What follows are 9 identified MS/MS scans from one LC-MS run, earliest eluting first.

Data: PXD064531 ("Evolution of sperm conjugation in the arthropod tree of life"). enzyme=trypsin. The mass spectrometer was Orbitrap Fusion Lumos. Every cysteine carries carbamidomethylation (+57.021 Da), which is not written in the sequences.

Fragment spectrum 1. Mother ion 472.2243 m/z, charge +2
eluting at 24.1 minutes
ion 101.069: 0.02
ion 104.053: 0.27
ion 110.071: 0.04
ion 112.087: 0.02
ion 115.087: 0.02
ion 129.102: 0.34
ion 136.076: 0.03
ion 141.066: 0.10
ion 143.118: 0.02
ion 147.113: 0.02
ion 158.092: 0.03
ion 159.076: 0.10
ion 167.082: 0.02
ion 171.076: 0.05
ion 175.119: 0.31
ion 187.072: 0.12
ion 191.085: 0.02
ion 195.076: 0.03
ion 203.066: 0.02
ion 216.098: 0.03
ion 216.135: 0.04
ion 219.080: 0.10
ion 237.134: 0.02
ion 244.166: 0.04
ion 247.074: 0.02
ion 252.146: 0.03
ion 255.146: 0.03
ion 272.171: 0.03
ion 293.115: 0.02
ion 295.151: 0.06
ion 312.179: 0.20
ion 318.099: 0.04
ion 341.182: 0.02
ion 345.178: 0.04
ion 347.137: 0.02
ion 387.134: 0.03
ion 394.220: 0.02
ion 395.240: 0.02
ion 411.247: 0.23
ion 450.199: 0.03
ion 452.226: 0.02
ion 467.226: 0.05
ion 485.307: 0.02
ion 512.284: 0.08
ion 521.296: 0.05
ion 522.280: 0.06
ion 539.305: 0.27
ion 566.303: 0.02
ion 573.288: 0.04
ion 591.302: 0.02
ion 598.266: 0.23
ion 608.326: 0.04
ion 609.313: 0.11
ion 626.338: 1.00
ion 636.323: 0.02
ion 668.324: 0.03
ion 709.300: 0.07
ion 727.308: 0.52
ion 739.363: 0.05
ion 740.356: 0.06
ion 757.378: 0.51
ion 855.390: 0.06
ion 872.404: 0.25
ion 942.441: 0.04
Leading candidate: ADMSQVHR
How sure: firm, 99%
Also possible: none
Cleavages seen: 7 of 7; Protein match: DUF4795 domain-containing protein (g.27942, A0A1B6GVF0); Residues whose order the peaks leave open: none
Annotation:
Imm-M 104.053
Imm-H 110.071
Imm-R-NH3 112.087
y1-NH3+ 158.092
a2+ 159.076
y1+ 175.119
b2+ 187.072
internal MS-CO 191.085
internal SQ 216.098
internal MS 219.080
internal VH 237.134
internal DM 247.074
y2-NH3+ 295.151
y2+ 312.179
internal MSQ 347.137
b4-H2O+ 387.134
y3-NH3+ 394.220
y3+ 411.247
internal SQVH 452.226
y4-H2O+ 521.296
y4-NH3+ 522.280
y4+ 539.305
y5-H2O+ 608.326
y5-NH3+ 609.313
y5+ 626.338
y6-H2O+ 739.363
y6-NH3+ 740.356
y6+ 757.378
y7+ 872.404

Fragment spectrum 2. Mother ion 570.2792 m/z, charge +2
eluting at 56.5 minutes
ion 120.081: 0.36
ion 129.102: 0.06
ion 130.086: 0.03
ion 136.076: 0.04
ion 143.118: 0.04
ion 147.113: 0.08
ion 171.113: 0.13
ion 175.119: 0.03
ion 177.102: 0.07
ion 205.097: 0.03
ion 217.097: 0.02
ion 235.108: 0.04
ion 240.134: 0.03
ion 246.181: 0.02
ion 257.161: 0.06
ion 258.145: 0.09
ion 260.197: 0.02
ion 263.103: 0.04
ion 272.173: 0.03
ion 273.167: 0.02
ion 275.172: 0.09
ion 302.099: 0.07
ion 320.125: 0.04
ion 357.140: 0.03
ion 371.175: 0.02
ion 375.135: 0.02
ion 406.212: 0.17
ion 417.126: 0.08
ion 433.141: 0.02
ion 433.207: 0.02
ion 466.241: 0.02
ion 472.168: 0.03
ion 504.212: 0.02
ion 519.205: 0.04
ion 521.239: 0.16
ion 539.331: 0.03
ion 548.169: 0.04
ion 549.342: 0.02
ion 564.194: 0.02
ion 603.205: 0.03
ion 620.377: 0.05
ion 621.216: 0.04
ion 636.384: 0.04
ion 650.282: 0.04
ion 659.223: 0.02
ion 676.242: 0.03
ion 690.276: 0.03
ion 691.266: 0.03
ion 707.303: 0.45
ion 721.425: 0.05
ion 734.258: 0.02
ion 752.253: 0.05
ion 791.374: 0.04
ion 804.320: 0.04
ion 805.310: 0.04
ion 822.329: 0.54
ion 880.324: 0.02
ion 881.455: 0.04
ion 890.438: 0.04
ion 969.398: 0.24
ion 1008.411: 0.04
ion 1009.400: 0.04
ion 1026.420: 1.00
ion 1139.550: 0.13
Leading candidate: GGGSCTAAAFLK
How sure: good, 90%
Also possible: none
Cleavages seen: 6 of 11; Protein match: Cytosol aminopeptidase (g.16878, A0A1B6FFC7); Residues whose order the peaks leave open: G1-S4, A8-F10
Annotation:
Imm-F 120.081
y1-H2O+ 129.102
y1-NH3+ 130.086
y1+ 147.113
y2+ 260.197
y5+ 549.342
y6+ 620.377
y7+ 721.425
y8+ 881.455
prec+ 1139.550
Probable co-eluting peptide: IGFDGEDMQK [z=2] - b2+ 171.113, y2+ 275.172, y3+ 406.212, b4+ 433.207, y4+ 521.239, y5+ 650.282, y6+ 707.303, y7+ 822.329, y8+ 969.398, y9+ 1026.420

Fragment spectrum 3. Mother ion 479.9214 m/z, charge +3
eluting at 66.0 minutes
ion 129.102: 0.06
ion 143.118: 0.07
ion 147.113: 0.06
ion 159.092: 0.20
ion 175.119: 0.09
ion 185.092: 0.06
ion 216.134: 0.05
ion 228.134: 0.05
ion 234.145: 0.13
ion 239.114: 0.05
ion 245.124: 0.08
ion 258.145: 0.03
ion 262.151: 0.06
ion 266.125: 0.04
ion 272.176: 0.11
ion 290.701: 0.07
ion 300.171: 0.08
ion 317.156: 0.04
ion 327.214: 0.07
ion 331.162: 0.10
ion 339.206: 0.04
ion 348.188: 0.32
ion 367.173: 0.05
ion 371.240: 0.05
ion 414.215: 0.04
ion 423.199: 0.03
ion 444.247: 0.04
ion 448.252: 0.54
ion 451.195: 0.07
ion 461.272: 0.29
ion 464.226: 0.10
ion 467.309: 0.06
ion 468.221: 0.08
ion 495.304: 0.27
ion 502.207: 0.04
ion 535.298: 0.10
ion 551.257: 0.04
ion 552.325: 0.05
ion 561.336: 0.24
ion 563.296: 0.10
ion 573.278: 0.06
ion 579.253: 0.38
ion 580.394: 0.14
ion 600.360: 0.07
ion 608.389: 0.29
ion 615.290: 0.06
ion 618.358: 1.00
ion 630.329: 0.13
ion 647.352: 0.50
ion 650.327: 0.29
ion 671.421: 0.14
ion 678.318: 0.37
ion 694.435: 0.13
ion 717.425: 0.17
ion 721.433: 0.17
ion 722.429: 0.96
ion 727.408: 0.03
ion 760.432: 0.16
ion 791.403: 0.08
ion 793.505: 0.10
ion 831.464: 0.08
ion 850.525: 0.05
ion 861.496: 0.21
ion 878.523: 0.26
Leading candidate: DPTHQVLWINSK
How sure: firm, 99%
Also possible: none
Cleavages seen: 8 of 11; Residues whose order the peaks leave open: D1-H4
Annotation:
y1-H2O+ 129.102
y1+ 147.113
Imm-W 159.092
a2+ 185.092
y2-H2O+ 216.134
y2+ 234.145
y3-NH3+ 331.162
y3+ 348.188
internal THQ 367.173
internal WIN 414.215
a4+ 423.199
y4-NH3+ 444.247
b4+ 451.195
y4+ 461.272
internal PTHQ 464.226
a5+ 551.257
internal PTHQV 563.296
b5+ 579.253
y5-NH3+ 630.329
y5+ 647.352
a6+ 650.327
b6+ 678.318
y6+ 760.432
b7+ 791.403

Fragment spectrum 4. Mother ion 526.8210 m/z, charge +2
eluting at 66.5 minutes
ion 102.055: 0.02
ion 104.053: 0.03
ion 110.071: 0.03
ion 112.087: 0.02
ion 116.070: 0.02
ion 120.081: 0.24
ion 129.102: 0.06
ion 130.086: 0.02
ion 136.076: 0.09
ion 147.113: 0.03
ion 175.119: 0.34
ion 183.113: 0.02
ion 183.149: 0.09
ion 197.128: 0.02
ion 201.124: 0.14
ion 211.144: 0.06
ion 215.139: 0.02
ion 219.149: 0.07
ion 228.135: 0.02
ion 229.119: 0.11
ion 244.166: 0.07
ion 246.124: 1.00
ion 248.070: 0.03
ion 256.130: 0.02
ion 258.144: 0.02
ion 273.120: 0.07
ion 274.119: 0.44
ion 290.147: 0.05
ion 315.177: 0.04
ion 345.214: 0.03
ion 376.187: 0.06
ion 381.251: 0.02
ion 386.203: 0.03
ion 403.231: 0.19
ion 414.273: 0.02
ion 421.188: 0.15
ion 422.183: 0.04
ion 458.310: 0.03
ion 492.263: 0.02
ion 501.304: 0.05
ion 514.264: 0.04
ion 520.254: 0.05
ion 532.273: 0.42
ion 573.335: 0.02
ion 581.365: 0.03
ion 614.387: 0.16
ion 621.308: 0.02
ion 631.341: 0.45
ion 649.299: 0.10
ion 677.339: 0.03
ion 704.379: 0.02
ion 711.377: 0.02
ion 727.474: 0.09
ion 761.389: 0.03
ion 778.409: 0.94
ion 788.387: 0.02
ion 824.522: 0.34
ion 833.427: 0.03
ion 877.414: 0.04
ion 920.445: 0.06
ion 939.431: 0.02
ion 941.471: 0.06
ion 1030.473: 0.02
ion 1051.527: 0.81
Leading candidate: VEPLLGVTPK
How sure: good, 90%
Also possible: none
Cleavages seen: 7 of 9; Residues whose order the peaks leave open: V1-E2, G6-V7
Annotation:
Imm-E 102.055
y1-H2O+ 129.102
y1-NH3+ 130.086
y1+ 147.113
a2+ 201.124
b2+ 229.119
y2+ 244.166
y3+ 345.214
y5+ 501.304
y6+ 614.387
y7+ 727.474
y8+ 824.522

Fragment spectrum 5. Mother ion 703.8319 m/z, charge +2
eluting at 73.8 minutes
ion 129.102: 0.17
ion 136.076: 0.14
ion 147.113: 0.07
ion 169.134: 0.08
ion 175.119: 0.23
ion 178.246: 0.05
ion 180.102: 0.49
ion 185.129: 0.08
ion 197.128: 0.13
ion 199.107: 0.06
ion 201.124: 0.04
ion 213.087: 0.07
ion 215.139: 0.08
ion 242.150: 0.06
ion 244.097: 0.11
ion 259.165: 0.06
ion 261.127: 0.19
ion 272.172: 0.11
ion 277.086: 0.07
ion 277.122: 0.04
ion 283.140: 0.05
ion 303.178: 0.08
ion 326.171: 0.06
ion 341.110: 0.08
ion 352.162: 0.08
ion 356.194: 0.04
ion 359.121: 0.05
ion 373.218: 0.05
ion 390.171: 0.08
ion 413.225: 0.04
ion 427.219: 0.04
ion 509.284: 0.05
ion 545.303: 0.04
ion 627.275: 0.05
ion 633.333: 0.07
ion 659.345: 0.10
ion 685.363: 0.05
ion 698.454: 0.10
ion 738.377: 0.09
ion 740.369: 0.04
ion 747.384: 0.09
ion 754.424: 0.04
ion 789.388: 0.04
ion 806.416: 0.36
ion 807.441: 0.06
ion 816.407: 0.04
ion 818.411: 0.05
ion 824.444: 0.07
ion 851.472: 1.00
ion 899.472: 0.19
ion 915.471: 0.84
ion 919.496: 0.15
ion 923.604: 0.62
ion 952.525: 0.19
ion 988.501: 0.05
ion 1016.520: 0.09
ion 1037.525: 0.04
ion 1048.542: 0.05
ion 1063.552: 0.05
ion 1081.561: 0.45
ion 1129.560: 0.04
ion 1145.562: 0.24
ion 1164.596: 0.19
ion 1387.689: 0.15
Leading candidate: EDNEIFNLEQR
How sure: firm, 99%
Also possible: none
Cleavages seen: 7 of 10; Protein match: Dynein regulatory complex protein 1 (g.11809, A0A1B6H2U9); Residues whose order the peaks leave open: E1-N3, L8-E9
Annotation:
y1+ 175.119
y2+ 303.178
b3-H2O+ 341.110
b3+ 359.121
y4+ 545.303
y5+ 659.345
y6-NH3+ 789.388
y6+ 806.416
y7+ 919.496
y8+ 1048.542
y9-NH3+ 1145.562
Probable co-eluting peptide: LM(ox)ETPANLM(ox)TPR [z=2] - b2+ 261.127, y2+ 272.172, y3+ 373.218, b3+ 390.171, y6+ 747.384, y8+ 915.471, y9+ 1016.520

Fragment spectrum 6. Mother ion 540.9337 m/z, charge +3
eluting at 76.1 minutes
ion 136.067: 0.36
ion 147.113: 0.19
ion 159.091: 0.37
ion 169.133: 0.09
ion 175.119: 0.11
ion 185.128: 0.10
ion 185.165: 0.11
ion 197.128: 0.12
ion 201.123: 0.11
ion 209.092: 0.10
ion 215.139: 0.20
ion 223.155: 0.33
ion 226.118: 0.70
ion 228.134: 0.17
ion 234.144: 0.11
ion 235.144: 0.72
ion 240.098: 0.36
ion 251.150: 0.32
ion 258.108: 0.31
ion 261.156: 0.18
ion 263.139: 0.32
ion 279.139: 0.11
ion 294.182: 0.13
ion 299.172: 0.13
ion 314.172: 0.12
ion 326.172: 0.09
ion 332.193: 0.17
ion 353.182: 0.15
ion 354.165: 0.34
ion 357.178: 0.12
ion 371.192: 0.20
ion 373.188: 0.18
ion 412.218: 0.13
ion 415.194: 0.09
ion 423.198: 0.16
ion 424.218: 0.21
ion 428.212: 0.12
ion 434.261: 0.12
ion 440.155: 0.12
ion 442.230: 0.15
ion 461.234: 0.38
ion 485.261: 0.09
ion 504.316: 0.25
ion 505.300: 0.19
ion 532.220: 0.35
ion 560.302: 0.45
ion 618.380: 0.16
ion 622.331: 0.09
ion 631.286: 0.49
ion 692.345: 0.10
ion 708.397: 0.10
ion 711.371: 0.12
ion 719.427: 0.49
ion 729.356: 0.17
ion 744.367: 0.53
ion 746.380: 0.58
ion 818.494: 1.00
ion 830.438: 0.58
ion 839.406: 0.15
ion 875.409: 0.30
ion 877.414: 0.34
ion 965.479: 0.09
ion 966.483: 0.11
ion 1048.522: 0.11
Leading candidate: KCNEVLMWVEANK
How sure: firm, 99%
Also possible: none
Cleavages seen: 9 of 12; Protein match: Uncharacterized protein (g.27094, A0A1B6F5Q6); Residues whose order the peaks leave open: K1-E4
Annotation:
b2-H2O++ 136.067
y1+ 147.113
Imm-W 159.091
y2+ 261.156
y3+ 332.193
internal WVE 415.194
y4+ 461.234
b4+ 532.220
y5+ 560.302
b5+ 631.286
y6-NH3+ 729.356
b6+ 744.367
y6+ 746.380
b7+ 875.409
y7+ 877.414

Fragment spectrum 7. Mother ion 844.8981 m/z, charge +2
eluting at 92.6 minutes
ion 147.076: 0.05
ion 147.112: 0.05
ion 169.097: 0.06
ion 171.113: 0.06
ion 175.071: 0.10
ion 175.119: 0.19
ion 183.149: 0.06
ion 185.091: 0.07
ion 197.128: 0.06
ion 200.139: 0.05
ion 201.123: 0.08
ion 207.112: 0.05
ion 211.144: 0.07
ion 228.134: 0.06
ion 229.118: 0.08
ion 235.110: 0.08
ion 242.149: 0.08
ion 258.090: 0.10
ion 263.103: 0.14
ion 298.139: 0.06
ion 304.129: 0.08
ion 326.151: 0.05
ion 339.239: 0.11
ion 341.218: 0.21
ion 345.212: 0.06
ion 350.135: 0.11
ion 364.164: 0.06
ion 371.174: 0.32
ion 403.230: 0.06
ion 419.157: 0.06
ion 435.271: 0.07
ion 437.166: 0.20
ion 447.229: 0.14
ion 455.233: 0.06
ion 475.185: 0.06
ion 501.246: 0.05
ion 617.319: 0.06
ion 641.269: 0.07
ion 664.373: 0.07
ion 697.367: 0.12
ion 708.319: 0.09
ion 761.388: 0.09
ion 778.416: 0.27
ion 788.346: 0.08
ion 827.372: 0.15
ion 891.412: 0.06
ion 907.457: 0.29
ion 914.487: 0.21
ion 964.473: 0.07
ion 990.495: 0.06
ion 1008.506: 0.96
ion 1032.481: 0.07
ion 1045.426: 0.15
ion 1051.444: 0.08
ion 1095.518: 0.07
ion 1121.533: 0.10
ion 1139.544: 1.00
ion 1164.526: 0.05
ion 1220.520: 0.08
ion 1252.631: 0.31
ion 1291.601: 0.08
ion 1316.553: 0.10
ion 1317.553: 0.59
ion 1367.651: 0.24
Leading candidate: SSFDLMTENTQFLR
How sure: firm, 99%
Also possible: none
Cleavages seen: 10 of 13; Protein match: 2-oxoglutarate dehydrogenase complex component E1 (g.37313, A0A1B6F0F5); Residues whose order the peaks leave open: T10-Q11, F12-L13
Annotation:
a2+ 147.076
b2+ 175.071
y1+ 175.119
internal DL-CO 201.123
internal DL 229.118
internal FD 263.103
b3-H2O+ 304.129
internal SFD 350.135
b4-H2O+ 419.157
y3+ 435.271
b4+ 437.166
y5+ 664.373
y6-NH3+ 761.388
y6+ 778.416
y7+ 907.457
y8-H2O+ 990.495
y8+ 1008.506
y9-H2O+ 1121.533
y9+ 1139.544
y10+ 1252.631
y11+ 1367.651

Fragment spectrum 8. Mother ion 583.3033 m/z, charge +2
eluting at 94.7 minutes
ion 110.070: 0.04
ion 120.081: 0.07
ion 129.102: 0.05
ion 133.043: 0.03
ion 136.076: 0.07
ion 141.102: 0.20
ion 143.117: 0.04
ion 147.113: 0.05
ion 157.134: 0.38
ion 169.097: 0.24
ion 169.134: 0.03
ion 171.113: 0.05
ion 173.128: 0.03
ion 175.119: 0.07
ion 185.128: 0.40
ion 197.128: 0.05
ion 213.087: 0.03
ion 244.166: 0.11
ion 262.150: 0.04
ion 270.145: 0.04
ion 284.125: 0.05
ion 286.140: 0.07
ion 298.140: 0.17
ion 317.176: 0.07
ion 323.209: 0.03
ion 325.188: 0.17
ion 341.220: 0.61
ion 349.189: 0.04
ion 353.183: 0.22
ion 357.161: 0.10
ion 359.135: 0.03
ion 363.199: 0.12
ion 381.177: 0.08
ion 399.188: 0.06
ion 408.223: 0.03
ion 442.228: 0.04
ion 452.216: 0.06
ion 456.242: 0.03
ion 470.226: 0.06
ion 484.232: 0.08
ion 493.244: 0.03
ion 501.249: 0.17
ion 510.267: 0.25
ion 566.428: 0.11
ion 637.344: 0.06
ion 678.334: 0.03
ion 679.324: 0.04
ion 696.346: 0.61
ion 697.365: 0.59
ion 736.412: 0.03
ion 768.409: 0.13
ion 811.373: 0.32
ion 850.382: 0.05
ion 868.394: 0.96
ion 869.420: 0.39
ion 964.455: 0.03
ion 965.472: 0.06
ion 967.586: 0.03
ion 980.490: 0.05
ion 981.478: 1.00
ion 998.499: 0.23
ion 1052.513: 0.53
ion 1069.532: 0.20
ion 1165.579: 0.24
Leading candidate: LALGDWFTSR
How sure: firm, 99%
Also possible: none
Cleavages seen: 9 of 9; Residues whose order the peaks leave open: none
Annotation:
Imm-F 120.081
internal LG-CO 143.117
a2+ 157.134
internal LG 171.113
y1+ 175.119
b2+ 185.128
y2+ 262.150
internal LGD 286.140
internal GDW 359.135
y3+ 363.199
y4-NH3+ 493.244
y4+ 510.267
y5-H2O+ 678.334
y5-NH3+ 679.324
y5+ 696.346
y6+ 811.373
y7-H2O+ 850.382
y7+ 868.394
y8-NH3+ 964.455
y8+ 981.478
y9+ 1052.513

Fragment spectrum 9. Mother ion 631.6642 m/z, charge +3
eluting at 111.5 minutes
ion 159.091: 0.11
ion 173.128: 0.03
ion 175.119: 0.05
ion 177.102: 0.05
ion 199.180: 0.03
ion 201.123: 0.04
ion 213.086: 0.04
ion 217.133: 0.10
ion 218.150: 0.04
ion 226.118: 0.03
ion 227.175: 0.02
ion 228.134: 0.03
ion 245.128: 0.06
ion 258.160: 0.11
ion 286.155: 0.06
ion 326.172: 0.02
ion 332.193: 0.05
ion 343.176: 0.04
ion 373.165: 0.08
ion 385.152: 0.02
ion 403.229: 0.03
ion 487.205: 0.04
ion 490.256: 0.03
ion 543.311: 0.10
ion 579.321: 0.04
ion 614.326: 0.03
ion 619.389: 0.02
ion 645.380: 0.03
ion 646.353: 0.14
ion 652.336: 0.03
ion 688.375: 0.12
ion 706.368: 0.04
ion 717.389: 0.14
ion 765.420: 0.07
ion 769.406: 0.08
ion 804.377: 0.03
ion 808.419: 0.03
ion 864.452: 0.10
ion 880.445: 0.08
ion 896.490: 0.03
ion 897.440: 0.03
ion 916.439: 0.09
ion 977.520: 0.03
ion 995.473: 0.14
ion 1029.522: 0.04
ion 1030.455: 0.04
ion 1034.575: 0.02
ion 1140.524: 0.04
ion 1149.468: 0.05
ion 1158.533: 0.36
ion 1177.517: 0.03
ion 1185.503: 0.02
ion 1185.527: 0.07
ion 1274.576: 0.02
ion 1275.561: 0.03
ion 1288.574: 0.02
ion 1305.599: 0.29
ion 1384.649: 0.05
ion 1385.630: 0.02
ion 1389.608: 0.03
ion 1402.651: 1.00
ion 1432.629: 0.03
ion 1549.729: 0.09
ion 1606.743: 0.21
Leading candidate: LPGISETAM(ox)IFAGVDVTR
How sure: good, 90%
Also possible: none
Cleavages seen: 7 of 17; Residues whose order the peaks leave open: L1-A8, G13-V14, D15-T17
Annotation:
y1+ 175.119
y2-H2O+ 258.160
y4+ 490.256
y6+ 646.353
y7+ 717.389
b8+ 769.406
y8+ 864.452
b9+ 916.439
b10+ 1029.522